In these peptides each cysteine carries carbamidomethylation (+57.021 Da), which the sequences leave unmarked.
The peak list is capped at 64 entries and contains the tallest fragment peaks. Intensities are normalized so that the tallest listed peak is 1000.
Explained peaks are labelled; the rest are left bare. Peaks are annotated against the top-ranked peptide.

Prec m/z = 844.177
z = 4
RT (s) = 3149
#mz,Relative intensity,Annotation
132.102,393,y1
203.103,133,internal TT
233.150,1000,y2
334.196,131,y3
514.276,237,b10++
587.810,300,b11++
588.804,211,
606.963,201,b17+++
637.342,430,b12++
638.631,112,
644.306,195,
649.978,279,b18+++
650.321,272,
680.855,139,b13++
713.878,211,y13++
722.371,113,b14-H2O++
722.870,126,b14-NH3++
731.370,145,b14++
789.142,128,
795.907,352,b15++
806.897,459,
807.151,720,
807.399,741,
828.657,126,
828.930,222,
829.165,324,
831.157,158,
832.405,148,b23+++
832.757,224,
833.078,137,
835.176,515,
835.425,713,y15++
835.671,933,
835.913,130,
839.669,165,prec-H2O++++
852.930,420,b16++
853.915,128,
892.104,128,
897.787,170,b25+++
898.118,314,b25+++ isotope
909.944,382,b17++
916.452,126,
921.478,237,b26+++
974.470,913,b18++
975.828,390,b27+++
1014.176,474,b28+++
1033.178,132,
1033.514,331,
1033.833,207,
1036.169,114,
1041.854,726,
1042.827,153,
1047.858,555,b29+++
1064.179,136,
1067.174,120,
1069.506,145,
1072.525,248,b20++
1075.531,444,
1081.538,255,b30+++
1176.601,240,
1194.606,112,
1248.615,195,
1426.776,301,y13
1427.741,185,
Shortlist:
1) RQPAPPATAHFVSTENNEPVTLHPVAYDTTI, probability 0.98
Modifications: none
Chemical formula: C150H229N41O48
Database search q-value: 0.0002
Protein match: Large ribosomal subunit protein eL21B (rpl2102, O42706)
Location: 130-160
Measured neutral mass: 3372.679 Da

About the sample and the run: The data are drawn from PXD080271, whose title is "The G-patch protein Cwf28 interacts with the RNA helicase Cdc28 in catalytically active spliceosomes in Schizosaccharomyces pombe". Organism: Schizosaccharomyces pombe. Sample details: strain: h- cwf28-TAP::KanMX4; genotype: Cwf28 C-terminally TAP-tagged; material: tandem affinity purification eluate from cells; treatment: bait: Cwf28-TAP; medium: YE + 5S, 32 °C; extract: tandem affinity purification, tryptic digest. enzyme=trypsin. Fragment spectra were generated by HCD and measured on LTQ Orbitrap Elite.